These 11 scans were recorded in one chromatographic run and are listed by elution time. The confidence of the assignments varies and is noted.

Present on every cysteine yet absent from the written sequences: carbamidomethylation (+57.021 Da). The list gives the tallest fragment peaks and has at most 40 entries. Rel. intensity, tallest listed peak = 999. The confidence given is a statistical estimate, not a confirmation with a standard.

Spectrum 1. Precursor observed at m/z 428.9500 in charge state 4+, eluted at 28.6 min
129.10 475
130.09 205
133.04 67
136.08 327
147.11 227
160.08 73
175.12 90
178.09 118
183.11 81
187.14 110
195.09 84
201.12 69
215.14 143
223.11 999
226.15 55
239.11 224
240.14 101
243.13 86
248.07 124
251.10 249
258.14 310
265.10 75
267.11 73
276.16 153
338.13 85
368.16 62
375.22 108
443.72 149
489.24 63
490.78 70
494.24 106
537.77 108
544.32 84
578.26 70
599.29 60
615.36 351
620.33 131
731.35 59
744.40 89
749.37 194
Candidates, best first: {"SYSCQVTHEGSTVEK with an M+1 precursor": "90%"}
Annotation:
147.11  y1 +K
276.16  y2 +E
375.22  y3 +V
620.33  y6 +GST
749.37  y7 +E
443.72  y8^2 +H
494.24  y9^2 +T
251.10  b2 +SY
338.13  b3 +S
129.10  y1-18
130.09  y1-17
258.14  y2-18
731.35  y7-18
599.29  y11-17^2
223.11  a2
183.11  int. VT-18
201.12  int. VT
239.11  int. TH
248.07  int. SC
267.11  int. HE
368.16  int. THE
133.04  imm. C(cam)
136.08  imm. Y

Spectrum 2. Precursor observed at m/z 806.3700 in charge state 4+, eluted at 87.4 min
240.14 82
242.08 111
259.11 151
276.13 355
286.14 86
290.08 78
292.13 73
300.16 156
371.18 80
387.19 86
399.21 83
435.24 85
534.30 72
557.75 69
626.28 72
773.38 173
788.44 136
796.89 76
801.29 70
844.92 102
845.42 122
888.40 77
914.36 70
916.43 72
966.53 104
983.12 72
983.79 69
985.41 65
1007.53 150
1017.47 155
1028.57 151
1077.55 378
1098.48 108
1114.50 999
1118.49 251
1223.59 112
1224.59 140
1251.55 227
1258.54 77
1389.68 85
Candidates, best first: {"FQCEGSETHLALCPIVQHPEDTCIHSR with an M+1 precursor": "65%", "FQCEGSETHLALCPIVQ[+0.9840]HPEDTCIHSR": "25%"}
Either deamidation, or the instrument picked a heavier isotope.
Annotation under the best match:
399.21  y3 +HSR
773.38  y6 +TCI
387.19  y6^2
888.40  y7 +D
1114.50  y9 +PE
557.75  y9^2
1251.55  y10 +H
626.28  y10^2
844.92  y14^2
276.13  b2 +FQ
916.43  y15-17^2
259.11  b2-17
290.08  int. CE
371.18  int. LCP
845.42  y14^2 iso1

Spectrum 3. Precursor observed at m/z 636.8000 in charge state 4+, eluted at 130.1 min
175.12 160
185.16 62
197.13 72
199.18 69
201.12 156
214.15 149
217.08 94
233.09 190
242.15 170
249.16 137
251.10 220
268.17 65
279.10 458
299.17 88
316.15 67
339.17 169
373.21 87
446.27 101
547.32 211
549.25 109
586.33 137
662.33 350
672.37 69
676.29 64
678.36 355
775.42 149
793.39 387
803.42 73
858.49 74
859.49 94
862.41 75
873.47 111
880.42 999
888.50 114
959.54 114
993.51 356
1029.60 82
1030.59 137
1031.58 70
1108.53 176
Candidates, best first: {"[+42.0106]-WMPGSVPNHPKYDISDMTSIAR": "90%"}
Annotation:
175.12  y1 +R
446.27  y4 +SIA
547.32  y5 +T
678.36  y6 +M
793.39  y7 +D
880.42  y8 +S
993.51  y9 +I
1108.53  y10 +D
862.41  y8-18
197.13  int. VP
201.12  int. IS
251.10  int. YD-28
279.10  int. YD
316.15  int. DIS
373.21  int. TSIA

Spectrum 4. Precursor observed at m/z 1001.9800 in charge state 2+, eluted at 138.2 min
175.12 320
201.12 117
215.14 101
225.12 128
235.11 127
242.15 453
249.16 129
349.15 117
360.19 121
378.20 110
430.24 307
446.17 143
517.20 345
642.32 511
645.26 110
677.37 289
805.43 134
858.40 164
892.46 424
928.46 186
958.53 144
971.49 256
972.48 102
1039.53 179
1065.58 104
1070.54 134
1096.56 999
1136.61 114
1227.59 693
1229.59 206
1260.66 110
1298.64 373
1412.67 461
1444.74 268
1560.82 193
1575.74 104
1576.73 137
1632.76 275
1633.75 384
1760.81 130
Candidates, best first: {"LQQGYNAMGFSQGGQFLR with an M+1 precursor": "85%"}
Annotation:
175.12  y1 +R
677.37  y6
805.43  y7 +Q
892.46  y8 +S
1039.53  y9 +F
1096.56  y10 +G
1227.59  y11 +M
1298.64  y12 +A
1412.67  y13 +N
1575.74  y14 +Y
1632.76  y15 +G
1760.81  y16 +Q
242.15  b2 +LQ
225.12  b2-17
235.11  int. FS
349.15  int. QGY
1576.73  y14 iso1
1633.75  y15 iso1

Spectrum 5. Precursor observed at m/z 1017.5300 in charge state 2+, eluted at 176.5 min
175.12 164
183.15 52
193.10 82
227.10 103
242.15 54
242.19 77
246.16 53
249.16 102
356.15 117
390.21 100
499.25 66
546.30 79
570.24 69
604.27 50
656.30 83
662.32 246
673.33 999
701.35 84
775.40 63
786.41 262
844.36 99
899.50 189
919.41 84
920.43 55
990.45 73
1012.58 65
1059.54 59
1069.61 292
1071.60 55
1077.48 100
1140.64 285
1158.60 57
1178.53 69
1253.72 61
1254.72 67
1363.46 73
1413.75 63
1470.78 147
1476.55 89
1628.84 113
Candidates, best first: {"YLQGTGCIAGLLLPGSQER with an M+1 precursor": "90%"}
Annotation:
175.12  y1 +R
673.33  y6
786.41  y7 +L
899.50  y8 +L
1012.58  y9 +L
1069.61  y10 +G
1140.64  y11 +A
1253.72  y12 +I
1413.75  y13 +C
1470.78  y14 +G
1628.84  y16 +GT
656.30  y6-17
249.16  a2
242.15  int. LQ
1254.72  y12 iso1

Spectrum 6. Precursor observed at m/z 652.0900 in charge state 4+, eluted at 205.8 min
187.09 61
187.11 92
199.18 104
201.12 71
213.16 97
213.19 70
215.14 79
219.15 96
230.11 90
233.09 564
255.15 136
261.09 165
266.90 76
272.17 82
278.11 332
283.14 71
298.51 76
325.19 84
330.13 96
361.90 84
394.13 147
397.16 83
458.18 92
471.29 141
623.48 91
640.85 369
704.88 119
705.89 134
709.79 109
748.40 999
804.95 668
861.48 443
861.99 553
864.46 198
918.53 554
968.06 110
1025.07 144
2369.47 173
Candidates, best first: {"YNYDDVLLLSQFIRPHGGMLPR with an M+1 precursor": "90%"}
Annotation:
640.85  y11^2
704.88  y12^2 +Q
748.40  y13^2 +S
804.95  y14^2 +L
861.48  y15^2 +L
1025.07  y18^2 +DVL
278.11  b2 +YN
255.15  y2-17
261.09  b2-17
201.12  int. LS
213.16  int. VL
330.13  int. DDV
394.13  int. YDD

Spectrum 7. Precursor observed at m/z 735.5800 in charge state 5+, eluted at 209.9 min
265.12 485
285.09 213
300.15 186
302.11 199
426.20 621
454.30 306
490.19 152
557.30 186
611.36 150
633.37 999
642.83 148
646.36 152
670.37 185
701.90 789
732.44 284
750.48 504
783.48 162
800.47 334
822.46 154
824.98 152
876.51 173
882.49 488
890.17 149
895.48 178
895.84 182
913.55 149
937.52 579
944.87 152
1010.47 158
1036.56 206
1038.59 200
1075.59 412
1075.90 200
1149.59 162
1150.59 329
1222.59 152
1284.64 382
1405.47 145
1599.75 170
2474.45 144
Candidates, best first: {"TYWDFEFPRPFLPN[+0.9840]VDFVGGLHCKPAKPLPK": "65%", "TYWDFEFPRPFLPNVDFVGGLHCKPAKPLPK with an M+1 precursor": "25%"}
Either deamidation, or the instrument picked a heavier isotope.
Annotation under the best match:
454.30  y4
750.48  y7 +PAK
701.90  y13^2
824.98  y15^2 +FV
882.49  y16^2 +D
895.84  y24^3
944.87  y25^3 +F
265.12  b2 +TY
1599.75  b12
611.36  int. PRPFL

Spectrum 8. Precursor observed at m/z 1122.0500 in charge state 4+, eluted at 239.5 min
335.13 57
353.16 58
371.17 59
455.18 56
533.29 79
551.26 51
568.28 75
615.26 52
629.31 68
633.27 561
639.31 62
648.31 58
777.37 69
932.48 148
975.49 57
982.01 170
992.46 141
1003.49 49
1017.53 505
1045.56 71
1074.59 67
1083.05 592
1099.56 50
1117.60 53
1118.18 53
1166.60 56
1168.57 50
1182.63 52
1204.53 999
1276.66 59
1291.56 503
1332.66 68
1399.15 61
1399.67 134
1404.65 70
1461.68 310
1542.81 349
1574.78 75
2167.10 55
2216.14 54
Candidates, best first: {"YICPHAPVRPVTLNMNVAMPSWFDIIGLSPDSQEDESGIK with an M+1 precursor": "90%"}
Annotation:
533.29  y5
648.31  y6 +D
777.37  y7 +E
992.46  y9 +SQ
1204.53  y11 +PD
1291.56  y12 +S
1404.65  y13 +L
1461.68  y14 +G
1574.78  y15 +I
932.48  b16^2
982.01  b17^2 +V
1017.53  b18^2 +A
1083.05  b19^2 +M
1399.15  b24^2
1166.60  b21-17^2
1332.66  b23-18^2
371.17  int. ICP
633.27  int. PSWFD
1399.67  b24^2 iso1

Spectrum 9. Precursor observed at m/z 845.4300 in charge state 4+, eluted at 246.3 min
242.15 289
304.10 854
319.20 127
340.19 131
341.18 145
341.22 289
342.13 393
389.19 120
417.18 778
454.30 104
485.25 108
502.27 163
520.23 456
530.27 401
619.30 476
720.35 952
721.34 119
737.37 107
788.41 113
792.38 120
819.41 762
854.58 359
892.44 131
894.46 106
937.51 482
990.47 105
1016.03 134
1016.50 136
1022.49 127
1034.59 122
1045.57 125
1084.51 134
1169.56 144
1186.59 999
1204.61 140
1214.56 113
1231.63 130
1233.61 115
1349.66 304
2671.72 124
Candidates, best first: {"NGMIIPSMYNNLGLFINHYPNGVVTVNCAR": "60%"}
Annotation:
520.23  y4
619.30  y5 +V
720.35  y6 +T
819.41  y7 +V
1186.59  y11
1349.66  y12 +Y
1016.03  y18^2
1169.56  y11-17
792.38  y14-17^2

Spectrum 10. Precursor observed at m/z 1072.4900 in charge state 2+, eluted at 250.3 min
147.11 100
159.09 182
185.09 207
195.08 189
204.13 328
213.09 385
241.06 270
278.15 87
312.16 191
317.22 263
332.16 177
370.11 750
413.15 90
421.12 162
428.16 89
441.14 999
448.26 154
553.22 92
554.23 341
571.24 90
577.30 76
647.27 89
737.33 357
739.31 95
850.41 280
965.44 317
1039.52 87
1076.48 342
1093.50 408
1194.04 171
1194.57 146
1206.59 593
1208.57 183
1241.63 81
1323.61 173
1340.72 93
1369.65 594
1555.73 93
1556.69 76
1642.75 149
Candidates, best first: {"ETVN[+0.9840]GSWYIQDLCEMLGK": "99%"}
Annotation:
147.11  y1 +K
204.13  y2 +G
317.22  y3 +L
448.26  y4 +M
577.30  y5 +E
737.33  y6 +C
850.41  y7 +L
965.44  y8 +D
1093.50  y9 +Q
1206.59  y10 +I
1369.65  y11 +Y
1555.73  y12 +W
1642.75  y13 +S
1076.48  y9-17
213.09  b2-18
312.16  b3-18
571.24  b6-18
421.12  int. CEM
159.09  imm. W

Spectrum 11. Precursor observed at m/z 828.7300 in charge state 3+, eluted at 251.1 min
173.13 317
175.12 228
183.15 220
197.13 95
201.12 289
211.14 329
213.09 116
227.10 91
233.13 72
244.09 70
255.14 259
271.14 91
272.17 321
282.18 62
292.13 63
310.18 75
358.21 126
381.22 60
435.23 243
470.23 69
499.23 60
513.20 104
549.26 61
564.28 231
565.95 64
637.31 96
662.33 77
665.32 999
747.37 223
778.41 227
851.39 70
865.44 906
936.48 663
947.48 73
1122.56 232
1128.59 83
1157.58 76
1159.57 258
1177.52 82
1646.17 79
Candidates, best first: {"AIPLFCFPDGNEWASLTEYPR with an M+1 precursor": "90%"}
Annotation:
175.12  y1 +R
272.17  y2 +P
435.23  y3 +Y
564.28  y4 +E
665.32  y5 +T
778.41  y6 +L
865.44  y7 +S
936.48  y8 +A
1122.56  y9 +W
282.18  b3 +AIP
255.14  y2-17
173.13  int. SL-28
183.15  int. IP-28
201.12  int. SL
211.14  int. IP
213.09  int. PD
244.09  int. NE
358.21  int. PLF
513.20  int. PDGNE

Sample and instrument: The sample was obtained from Homo sapiens. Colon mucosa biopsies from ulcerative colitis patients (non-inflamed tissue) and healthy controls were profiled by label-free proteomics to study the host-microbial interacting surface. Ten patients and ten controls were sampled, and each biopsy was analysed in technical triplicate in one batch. Recorded for this sample: material: colon mucosa biopsy (sigmoid); clinical group: ulcerative colitis (non-inflamed tissue); method: nanoLC C18, Q Exactive Plus, positive DDA, label-free. Proteolysis was carried out with trypsin. Fragmentation was carried out by HCD.